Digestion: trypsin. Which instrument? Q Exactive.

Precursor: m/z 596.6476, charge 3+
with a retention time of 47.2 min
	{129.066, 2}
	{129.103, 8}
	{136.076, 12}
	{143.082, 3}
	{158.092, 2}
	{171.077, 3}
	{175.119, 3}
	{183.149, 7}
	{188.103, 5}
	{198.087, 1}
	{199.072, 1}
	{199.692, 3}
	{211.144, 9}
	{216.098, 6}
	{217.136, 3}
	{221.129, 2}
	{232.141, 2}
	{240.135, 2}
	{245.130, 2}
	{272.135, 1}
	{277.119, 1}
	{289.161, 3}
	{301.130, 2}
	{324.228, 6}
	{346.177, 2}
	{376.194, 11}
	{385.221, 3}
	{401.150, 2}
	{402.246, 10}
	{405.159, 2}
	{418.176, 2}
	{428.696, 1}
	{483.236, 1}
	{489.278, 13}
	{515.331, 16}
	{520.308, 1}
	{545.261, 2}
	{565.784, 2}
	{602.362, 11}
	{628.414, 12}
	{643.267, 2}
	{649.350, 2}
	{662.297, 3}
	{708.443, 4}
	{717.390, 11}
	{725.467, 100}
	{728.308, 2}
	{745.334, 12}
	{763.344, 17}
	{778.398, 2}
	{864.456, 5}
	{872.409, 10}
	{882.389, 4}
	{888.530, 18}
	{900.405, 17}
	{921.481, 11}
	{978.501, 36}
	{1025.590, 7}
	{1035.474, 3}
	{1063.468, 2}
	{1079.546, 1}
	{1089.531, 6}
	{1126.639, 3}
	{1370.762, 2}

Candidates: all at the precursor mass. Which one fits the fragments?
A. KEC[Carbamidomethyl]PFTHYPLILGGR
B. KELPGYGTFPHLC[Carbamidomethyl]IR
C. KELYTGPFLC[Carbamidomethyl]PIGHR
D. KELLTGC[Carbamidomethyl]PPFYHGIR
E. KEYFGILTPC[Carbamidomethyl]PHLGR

A

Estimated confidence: very strong, 99%
Peak annotations:
  175.12 y1
  232.14 y2
  289.16 y3
  402.25 y4
  515.33 y5
  628.41 y6
  725.47 y7
  888.53 y8
  1025.59 y9
  1126.64 y10
  1370.76 y12
  418.18 b3
  662.30 b5
  763.34 b6
  900.41 b7
  1063.47 b8
  158.09 y1-NH3
  272.14 y3-NH3
  385.22 y4-NH3
  708.44 y7-NH3
  240.14 b2-H2O
  401.15 b3-NH3
  745.33 b6-H2O
  882.39 b7-H2O
  872.41 a7
  1035.47 a8
  183.15 internal-PL-CO
  211.14 internal-PL
  245.13 internal-PF
  301.13 internal-HY
  324.23 internal-PLI
  346.18 internal-PFT
  405.16 internal-C[Carbamidomethyl]PF
  483.24 internal-PFTH
  136.08 imm(Y)
Looks chimeric with: NTGGFDIIGSGR, 2+, precursor 597.30. Ions: b2 216.10, y4 376.19, y5 489.28, y6 602.36, y7 717.39, y8 864.46, y9 921.48, y10 978.50, y11 1079.55